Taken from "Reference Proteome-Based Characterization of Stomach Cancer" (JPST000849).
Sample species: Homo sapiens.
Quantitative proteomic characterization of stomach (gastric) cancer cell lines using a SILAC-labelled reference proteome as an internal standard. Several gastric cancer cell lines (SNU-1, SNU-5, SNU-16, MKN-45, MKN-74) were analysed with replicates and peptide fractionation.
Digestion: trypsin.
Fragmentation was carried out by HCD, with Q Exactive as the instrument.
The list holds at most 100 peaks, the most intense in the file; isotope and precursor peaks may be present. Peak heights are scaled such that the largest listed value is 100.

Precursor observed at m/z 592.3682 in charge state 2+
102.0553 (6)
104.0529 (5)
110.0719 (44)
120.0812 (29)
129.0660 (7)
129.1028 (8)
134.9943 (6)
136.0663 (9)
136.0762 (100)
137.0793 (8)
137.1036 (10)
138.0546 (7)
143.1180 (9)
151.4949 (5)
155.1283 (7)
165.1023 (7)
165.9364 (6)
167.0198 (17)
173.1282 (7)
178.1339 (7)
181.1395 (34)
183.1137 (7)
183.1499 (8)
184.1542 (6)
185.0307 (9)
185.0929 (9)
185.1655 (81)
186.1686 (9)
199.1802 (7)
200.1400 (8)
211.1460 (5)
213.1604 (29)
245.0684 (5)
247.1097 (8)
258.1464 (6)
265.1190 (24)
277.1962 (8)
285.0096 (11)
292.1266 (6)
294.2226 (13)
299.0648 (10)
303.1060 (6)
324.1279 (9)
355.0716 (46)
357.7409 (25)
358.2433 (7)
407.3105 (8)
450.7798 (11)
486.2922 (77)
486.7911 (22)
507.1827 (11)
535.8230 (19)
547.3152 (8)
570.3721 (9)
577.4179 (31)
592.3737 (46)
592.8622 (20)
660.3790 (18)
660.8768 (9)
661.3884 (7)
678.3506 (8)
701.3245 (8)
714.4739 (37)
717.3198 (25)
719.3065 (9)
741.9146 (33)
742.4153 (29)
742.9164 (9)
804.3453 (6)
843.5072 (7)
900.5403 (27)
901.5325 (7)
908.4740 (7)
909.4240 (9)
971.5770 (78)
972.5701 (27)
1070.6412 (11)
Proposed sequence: LVAGEHGLIIR[+6.0201]
Probability: 99%
Mods: a heavy SILAC label on R11; Mass error: +3.2 ppm; Share of listed intensity explained: 44%; Cleavages seen: 9 of 10; Taxon: Homo sapiens; Neutral mass: 1182.722 Da
Explained peaks: 181.1395 y1 | 294.2226 y2 | 407.3105 y3 | 577.4179 y5 | 714.4739 y6 | 357.7409 y6 2+ | 843.5072 y7 | 900.5403 y8 | 450.7798 y8 2+ | 971.5770 y9 | 486.2922 y9 2+ | 1070.6412 y10 | 535.8230 y10 2+ | 213.1604 b2 | 277.1962 y2-NH3 | 185.1655 a2 | 129.0660 int(AG) | 102.0553 imm(E) | 110.0719 imm(H) | 186.1686 a2 isotope | 358.2433 y6 2+ isotope | 486.7911 y9 2+ isotope